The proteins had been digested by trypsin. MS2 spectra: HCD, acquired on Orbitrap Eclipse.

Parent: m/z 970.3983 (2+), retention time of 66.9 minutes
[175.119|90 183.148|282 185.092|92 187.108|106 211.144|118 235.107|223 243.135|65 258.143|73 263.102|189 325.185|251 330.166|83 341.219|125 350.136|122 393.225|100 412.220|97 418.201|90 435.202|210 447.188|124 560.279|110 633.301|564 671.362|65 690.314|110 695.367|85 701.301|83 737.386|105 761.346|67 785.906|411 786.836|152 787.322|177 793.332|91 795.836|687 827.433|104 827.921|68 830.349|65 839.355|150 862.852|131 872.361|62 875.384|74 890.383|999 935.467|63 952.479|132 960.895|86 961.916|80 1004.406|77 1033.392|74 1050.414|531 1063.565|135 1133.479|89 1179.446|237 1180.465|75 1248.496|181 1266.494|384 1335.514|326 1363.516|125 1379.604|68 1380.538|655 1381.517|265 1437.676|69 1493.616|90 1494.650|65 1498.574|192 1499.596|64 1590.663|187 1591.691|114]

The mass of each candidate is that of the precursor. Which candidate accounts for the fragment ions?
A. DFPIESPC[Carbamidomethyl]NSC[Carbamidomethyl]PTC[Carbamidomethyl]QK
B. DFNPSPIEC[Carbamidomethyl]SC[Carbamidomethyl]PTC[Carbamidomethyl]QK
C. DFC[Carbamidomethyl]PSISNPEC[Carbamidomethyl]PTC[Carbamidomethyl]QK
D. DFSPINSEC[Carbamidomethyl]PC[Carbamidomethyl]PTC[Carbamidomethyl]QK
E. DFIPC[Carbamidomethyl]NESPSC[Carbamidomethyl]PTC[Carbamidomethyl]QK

Answer D: DFSPINSEC[Carbamidomethyl]PC[Carbamidomethyl]PTC[Carbamidomethyl]QK. Number of matched b and y ions: 5 for A, 5 for B, 6 for C, 17 for D and 5 for E.

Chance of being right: 0.99
Peak labels: y3 +C[Carbamidomethyl]QK 435.202 | y5 +PT 633.301 | y6 +C[Carbamidomethyl] 793.332 | y9 +EC[Carbamidomethyl]P 1179.446 | y10 +S 1266.494 | y11 +N 1380.538 | y12 +I 1493.616 | y13 +P 1590.663 | y13^2 795.836 | y14^2 +S 839.355 | b2 +DF 263.102 | b3 +S 350.136 | b4 +P 447.188 | b5 +I 560.279 | b7 +NS 761.346 | b8 +E 890.383 | b9 +C[Carbamidomethyl] 1050.414 | y2-NH3 258.143 | y10-H2O 1248.496 | y11-NH3 1363.516 | y13-H2O^2 786.836 | y13-NH3^2 787.322 | y14-H2O^2 830.349 | b9-NH3 1033.392 | a2 235.107 | PI-CO internal 183.148 | SP internal 185.092 | PI internal 211.144 | PIN internal 325.185 | SPIN internal 412.220